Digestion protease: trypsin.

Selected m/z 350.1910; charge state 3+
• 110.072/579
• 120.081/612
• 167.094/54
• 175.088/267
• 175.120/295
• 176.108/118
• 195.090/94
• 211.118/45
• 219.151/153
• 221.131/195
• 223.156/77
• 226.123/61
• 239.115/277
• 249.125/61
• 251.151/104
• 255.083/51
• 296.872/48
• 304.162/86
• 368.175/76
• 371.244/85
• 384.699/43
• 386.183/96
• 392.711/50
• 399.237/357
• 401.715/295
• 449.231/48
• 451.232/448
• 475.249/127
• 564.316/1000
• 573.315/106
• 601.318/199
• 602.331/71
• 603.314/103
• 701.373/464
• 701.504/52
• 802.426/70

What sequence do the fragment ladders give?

The precursor ion (m/z 350.1910, charge 3+) has a neutral mass of 1047.551 Da.

y ladder as read from the C-terminus, with water plus a proton (19.018) as the base:
y1 175.120: +156.102 = R
y2 304.162: +129.042 = E
y3 451.232: +147.070 = F
y4 564.316: +113.084 = L/I
y5 701.373: +137.057 = H
y6 802.426: +101.053 = T
Going from the last y ion to the whole peptide (MH+): 246.13 = a gap that may be F + V (this step gives no order)

Result: {246.13}THLFER, incomplete where a mass is shown. L is written for L/I.

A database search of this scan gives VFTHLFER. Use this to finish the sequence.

The gap of 246.13 is VF, calculated 246.137.
The whole peptide comes to 1047.550 Da, against 1047.551 measured.

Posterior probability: 0.99
Ion assignments: 110.072 -> immonium H | 120.081 -> immonium F | 175.120 -> y(1) | 211.118 -> TH-CO internal | 219.151 -> a(2) | 221.131 -> FT-CO internal | 223.156 -> HL-CO internal | 226.123 -> y(3)^2 | 239.115 -> TH internal | 249.125 -> FT internal | 251.151 -> HL internal | 304.162 -> y(2) | 368.175 -> FTH-H2O internal | 386.183 -> FTH internal | 392.711 -> y(6)-H2O^2 | 401.715 -> y(6)^2 | 451.232 -> y(3) | 475.249 -> y(7)^2 | 564.316 -> y(4) | 701.373 -> y(5) | 802.426 -> y(6)